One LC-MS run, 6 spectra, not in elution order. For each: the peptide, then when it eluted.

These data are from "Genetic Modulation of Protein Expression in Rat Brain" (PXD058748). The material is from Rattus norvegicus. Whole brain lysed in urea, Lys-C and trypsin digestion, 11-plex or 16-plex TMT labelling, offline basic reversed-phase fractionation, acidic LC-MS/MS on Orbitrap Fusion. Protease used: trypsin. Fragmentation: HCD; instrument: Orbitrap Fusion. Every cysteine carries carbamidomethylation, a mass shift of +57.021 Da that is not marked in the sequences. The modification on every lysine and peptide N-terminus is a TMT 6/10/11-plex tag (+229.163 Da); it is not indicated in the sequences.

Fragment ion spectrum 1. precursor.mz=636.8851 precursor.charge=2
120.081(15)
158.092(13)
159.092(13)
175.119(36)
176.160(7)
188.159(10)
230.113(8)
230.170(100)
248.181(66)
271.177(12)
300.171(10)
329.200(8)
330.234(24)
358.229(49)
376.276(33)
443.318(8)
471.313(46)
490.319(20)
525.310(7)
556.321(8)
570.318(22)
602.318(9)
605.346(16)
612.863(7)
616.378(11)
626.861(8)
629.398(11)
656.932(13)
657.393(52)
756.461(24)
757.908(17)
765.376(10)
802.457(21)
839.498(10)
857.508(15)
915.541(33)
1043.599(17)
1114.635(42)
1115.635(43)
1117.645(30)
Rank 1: QLWVTQLR [0.99]
Explained peaks: 158.092 (y1-NH3), 159.092 (immonium W), 175.119 (y1), 230.113 (internal-TQ), 230.170 (whole tag), 271.177 (y2-NH3), 300.171 (internal-LW), 330.234 (a1), 358.229 (b1), 443.318 (a2), 471.313 (b2), 616.378 (y5), 629.398 (a3), 657.393 (b3), 756.461 (b4), 802.457 (y6), 839.498 (b5-H2O), 857.508 (b5), 915.541 (y7)
RT (min): 40.0

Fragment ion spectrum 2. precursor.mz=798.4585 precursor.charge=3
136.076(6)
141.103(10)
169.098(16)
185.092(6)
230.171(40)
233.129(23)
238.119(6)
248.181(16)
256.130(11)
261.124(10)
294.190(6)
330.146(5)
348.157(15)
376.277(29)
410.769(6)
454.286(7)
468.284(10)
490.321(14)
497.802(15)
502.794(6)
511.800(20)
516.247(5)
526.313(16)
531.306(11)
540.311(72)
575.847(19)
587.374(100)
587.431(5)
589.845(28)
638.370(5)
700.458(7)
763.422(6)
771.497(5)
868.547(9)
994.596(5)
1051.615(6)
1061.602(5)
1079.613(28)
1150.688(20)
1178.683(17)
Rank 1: KSSSSSGVPYSPAIPNK [0.99]
Explained peaks: 136.076 (immonium Y), 141.103 (internal-PA-CO), 169.098 (internal-PA), 185.092 (internal-SP), 230.171 (whole tag), 233.129 (internal-PY-CO), 238.119 (internal-SPA-H2O), 256.130 (internal-SPA), 261.124 (internal-PY), 294.190 (y3^2+), 330.146 (internal-PYS-H2O), 348.157 (internal-PYS), 376.277 (y1), 468.284 (b5^2+), 490.321 (y2), 502.794 (b6-H2O^2+), 511.800 (b6^2+), 516.247 (internal-PYSPA), 531.306 (b7-H2O^2+), 540.311 (b7^2+), 587.374 (y3), 587.431 (b1), 589.845 (b8^2+), 638.370 (b9^2+), 700.458 (y4), 763.422 (b11^2+), 771.497 (y5), 868.547 (y6), 1051.615 (a7), 1061.602 (b7-H2O), 1079.613 (b7), 1150.688 (a8), 1178.683 (b8)
RT (min): 28.1

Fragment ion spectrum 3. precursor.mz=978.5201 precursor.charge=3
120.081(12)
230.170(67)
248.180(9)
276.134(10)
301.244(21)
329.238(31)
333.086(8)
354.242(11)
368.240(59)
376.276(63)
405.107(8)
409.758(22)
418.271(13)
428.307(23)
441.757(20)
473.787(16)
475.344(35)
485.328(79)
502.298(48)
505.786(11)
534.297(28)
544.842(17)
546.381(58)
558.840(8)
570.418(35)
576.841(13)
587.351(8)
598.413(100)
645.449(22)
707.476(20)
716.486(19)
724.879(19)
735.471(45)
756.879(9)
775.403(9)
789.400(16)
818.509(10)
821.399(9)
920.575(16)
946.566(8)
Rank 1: VVGIHM[+15.9949]QGIGCDEMLQGFAVAVK [0.99]
Explained peaks: 120.081 (immonium F), 230.170 (whole tag), 276.134 (internal-GFA), 301.244 (a1), 329.238 (b1), 333.086 (internal-GCD), 368.240 (b5^2+), 376.276 (y1), 405.107 (internal-CDE), 428.307 (b2), 441.757 (b6^2+), 475.344 (y2), 485.328 (b3), 505.786 (b7^2+), 534.297 (b8^2+), 546.381 (y3), 570.418 (a4), 598.413 (b4), 645.449 (y4), 707.476 (a5), 716.486 (y5), 735.471 (b5), 756.879 (b12^2+), 818.509 (b6-CH4SO), 821.399 (b13^2+), 920.575 (y7), 946.566 (b7-CH4SO)
RT (min): 50.1

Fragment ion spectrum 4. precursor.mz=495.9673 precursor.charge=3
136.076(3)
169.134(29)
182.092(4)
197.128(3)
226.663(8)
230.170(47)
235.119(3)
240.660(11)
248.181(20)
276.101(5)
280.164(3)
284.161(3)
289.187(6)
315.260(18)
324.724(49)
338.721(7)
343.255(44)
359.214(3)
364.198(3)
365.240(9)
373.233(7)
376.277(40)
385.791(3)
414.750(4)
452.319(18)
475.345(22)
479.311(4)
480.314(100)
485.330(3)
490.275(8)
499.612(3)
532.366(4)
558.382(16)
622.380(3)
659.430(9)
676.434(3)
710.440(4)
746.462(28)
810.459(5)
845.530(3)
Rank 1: IHPVSTM[+15.9949]VK [0.99]
Explained peaks: 169.134 (internal-PV-CO), 197.128 (internal-PV), 230.170 (whole tag), 235.119 (internal-HP), 240.660 (b2^2+), 284.161 (internal-PVS), 289.187 (b3^2+), 315.260 (a1), 338.721 (b4^2+), 343.255 (b1), 373.233 (b5-H2O^2+), 376.277 (y1), 452.319 (a2), 475.345 (y2), 480.314 (b2), 558.382 (y3-CH4SO), 622.380 (y3), 659.430 (y4-CH4SO), 676.434 (b4), 746.462 (y5-CH4SO), 810.459 (y5), 845.530 (y6-CH4SO)
RT (min): 22.2

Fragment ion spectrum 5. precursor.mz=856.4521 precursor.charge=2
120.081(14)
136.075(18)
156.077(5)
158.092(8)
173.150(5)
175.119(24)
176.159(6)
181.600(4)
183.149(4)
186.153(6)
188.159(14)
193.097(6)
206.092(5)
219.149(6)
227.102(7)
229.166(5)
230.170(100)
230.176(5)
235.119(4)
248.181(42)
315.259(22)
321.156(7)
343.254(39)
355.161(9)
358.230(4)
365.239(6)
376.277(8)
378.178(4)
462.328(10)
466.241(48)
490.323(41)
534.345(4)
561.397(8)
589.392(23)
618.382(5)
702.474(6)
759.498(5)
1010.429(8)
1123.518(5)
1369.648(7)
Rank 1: LFVIGGSNNDAGYR [0.99]
Explained peaks: 120.081 (immonium F), 136.075 (immonium Y), 158.092 (y1-NH3), 175.119 (y1), 230.170 (whole tag), 315.259 (a1), 321.156 (y2-NH3), 343.254 (b1), 378.178 (y3-NH3), 462.328 (a2), 466.241 (y4), 490.323 (b2), 561.397 (a3), 589.392 (b3), 702.474 (b4), 759.498 (b5), 1010.429 (y10), 1123.518 (y11), 1369.648 (y13)
RT (min): 41.2

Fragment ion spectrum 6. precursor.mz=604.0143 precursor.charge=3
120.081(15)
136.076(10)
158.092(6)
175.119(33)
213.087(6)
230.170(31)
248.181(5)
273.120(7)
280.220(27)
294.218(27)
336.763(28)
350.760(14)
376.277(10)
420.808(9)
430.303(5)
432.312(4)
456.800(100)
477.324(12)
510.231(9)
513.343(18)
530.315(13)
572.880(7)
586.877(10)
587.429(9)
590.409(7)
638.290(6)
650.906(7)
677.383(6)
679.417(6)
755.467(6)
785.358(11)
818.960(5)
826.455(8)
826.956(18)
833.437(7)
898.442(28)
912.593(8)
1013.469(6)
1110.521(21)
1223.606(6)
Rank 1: KLPDIFQGYDR [0.99]
Explained peaks: 120.081 (immonium F), 136.076 (immonium Y), 158.092 (y1-NH3), 175.119 (y1), 213.087 (internal-PD), 230.170 (whole tag), 273.120 (y2-NH3), 294.218 (b1^2+), 350.760 (b2^2+), 456.800 (b4^2+), 510.231 (y4), 513.343 (b5^2+), 586.877 (b6^2+), 587.429 (b1), 638.290 (y5), 650.906 (b7^2+), 679.417 (b8^2+), 785.358 (y6), 898.442 (y7), 912.593 (b4), 1013.469 (y8), 1110.521 (y9), 1223.606 (y10)
RT (min): 42.2